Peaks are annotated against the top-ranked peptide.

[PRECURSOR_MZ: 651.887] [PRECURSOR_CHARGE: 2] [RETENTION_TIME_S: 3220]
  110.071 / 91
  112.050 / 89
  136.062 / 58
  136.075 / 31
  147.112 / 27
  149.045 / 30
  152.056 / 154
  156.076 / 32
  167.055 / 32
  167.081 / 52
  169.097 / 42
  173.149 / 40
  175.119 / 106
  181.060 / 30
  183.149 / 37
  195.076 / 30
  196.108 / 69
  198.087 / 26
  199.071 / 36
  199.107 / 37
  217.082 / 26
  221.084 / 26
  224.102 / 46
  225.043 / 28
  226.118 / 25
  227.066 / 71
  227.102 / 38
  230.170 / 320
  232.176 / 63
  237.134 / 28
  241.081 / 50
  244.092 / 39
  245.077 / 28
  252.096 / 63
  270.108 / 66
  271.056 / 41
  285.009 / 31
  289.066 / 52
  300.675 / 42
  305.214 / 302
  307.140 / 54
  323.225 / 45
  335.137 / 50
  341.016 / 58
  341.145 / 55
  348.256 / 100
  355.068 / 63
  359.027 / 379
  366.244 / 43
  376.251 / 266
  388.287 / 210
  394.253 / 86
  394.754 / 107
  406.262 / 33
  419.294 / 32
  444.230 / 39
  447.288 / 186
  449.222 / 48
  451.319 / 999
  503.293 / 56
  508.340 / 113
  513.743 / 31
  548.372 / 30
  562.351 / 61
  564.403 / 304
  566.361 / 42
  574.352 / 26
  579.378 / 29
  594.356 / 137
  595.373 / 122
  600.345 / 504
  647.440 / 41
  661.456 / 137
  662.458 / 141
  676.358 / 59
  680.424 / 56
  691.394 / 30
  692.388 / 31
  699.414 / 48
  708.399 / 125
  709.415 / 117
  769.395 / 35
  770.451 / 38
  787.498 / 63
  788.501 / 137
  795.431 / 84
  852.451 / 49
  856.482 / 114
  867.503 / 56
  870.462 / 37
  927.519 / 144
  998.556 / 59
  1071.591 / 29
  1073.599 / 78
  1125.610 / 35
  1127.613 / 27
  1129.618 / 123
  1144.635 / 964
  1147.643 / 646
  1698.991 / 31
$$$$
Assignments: 451.319 = y1 +K[TMTpro], 508.340 = y2 +G, 709.415 = y4 +SN, 927.519 = y6 +FA, 376.251 = b1 +[TMTpro]-A, 594.356 = b3 +FA, 795.431 = b5 +SN, 852.451 = b6 +G, 692.388 = y4-17, 348.256 = a1, 566.361 = a3, 305.214 = cleaved tag
Hits:
1. [TMTpro]-AFASNGK[TMTpro] (50%)
2. something else (50%)
Neutral mass: 1301.759 Da

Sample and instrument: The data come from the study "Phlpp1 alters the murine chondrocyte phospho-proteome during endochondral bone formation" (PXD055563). The sample was obtained from Mus musculus. Proteins were proteolysed with trypsin. These spectra were measured on Orbitrap Fusion Lumos.